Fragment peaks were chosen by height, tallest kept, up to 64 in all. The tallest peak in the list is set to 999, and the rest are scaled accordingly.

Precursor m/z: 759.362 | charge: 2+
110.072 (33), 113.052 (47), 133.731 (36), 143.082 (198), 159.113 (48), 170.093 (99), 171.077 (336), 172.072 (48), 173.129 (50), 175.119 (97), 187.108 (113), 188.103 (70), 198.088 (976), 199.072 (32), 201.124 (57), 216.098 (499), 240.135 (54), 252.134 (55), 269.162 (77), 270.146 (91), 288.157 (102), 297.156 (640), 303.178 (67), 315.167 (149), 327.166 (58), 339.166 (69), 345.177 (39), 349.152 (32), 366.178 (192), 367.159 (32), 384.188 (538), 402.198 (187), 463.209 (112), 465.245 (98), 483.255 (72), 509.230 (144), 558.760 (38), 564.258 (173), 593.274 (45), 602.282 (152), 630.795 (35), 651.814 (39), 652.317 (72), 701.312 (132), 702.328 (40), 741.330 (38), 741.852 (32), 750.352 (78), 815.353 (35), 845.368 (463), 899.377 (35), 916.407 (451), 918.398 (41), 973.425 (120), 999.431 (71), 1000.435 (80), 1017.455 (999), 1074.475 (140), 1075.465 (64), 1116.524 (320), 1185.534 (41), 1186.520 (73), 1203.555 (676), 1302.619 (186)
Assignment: (cam)-GTVSVTASGHTC(cam)QR
Confidence: likely, 75%
Neutral mass: 1516.709 Da
Peaks accounted for: 1017.455 [y9]; 198.088 [b2-H2O]; 1203.555 [y11]; 297.156 [b3-H2O]; 384.188 [b4-H2O]; 216.098 [b2]; 845.368 [y7]; 916.407 [y8]; 1116.524 [y10]; 402.198 [b4]; 1302.619 [y12]; 564.258 [y4]; 602.282 [y11 2+]; 315.167 [b3]; 509.230 [y9 2+]; 701.312 [y5]; 187.108 [int VS]; 463.209 [y3]; 288.157 [int TVS]; 175.119 [y1]; 270.146 [int TVS-H2O]; 1000.435 [y9-NH3]; 750.352 [prec-H2O 2+]; 1186.520 [y11-NH3]; 483.255 [b5-H2O]; 188.103 [a2]; 303.178 [y2]; 201.124 [int TV]; 173.129 [int TV-CO]; 159.113 [int VS-CO]; 593.274 [y11-H2O 2+]; 1185.534 [y11-H2O]; 651.814 [y12 2+]; 558.760 [y10 2+]; 899.377 [y8-NH3]; 110.072 [imm(H)]

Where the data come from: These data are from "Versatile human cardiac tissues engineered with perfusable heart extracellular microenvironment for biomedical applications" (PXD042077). Material from Sus scrofa domesticus was analysed. Decellularized porcine heart extracellular matrix (HEM) hydrogel, used as a scaffold for engineered human cardiac tissues, was profiled by bottom-up proteomics. The design tests reproducibility across production batches from one donor (A#1–A#3) and across different donor hearts (A, B, C). Sample details: material: decellularized heart extracellular matrix hydrogel. The protease used was trypsin. MS instrument: Q Exactive HF | fragmentation: HCD.